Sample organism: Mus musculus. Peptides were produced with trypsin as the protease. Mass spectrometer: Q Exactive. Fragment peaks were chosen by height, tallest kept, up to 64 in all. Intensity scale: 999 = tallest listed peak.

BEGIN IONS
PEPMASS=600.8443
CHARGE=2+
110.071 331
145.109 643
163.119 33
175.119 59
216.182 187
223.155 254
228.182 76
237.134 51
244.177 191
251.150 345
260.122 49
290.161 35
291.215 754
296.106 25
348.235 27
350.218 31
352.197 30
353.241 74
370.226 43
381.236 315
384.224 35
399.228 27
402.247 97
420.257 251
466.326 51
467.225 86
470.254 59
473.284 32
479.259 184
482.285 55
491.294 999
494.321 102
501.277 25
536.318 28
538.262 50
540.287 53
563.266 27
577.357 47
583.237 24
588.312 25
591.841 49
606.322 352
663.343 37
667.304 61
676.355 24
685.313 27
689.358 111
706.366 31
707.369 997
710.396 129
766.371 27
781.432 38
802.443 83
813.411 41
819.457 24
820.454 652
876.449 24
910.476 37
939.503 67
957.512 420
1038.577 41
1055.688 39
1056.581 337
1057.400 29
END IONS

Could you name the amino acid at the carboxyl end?
K, lysine.

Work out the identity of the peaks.
y(1) +K[iTRAQ4plex] at 291.215; y(2) +E at 420.257; y(3) +A at 491.294; y(4) +D at 606.322; y(5) +T at 707.369; y(6) +L at 820.454; y(7) +H at 957.512; y(7)^2 at 479.259; b(1) +[iTRAQ4plex]-V at 244.177; b(2) +H at 381.236; b(3) +L at 494.321; b(5) +TD at 710.396; b(6) +A at 781.432; b(7) +E at 910.476; y(2)-H2O at 402.247; y(3)-H2O at 473.284; y(4)-H2O at 588.312; y(5)-H2O at 689.358; y(6)-H2O at 802.443; y(7)-H2O at 939.503; y(7)-H2O^2 at 470.254; b(4)-H2O at 577.357; a(1) at 216.182; a(2) at 353.241; a(3) at 466.326; parent-H2O^2 at 591.841; internal-HL-CO at 223.155; internal-HL at 251.150; internal-HLT at 352.197; internal-HLTD at 467.225; imm(H) at 110.071; tag ion at 145.109

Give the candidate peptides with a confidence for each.
[iTRAQ4plex]-VHLTDAEK[iTRAQ4plex] (confident)

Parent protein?
Hemoglobin subunit beta-2 (Hbb-b2, P02089), residues 2 to 9 (other genes whose proteins hold it: 7).

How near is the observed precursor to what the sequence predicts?
-1.1 ppm, based on a calculated m/z of 600.8450.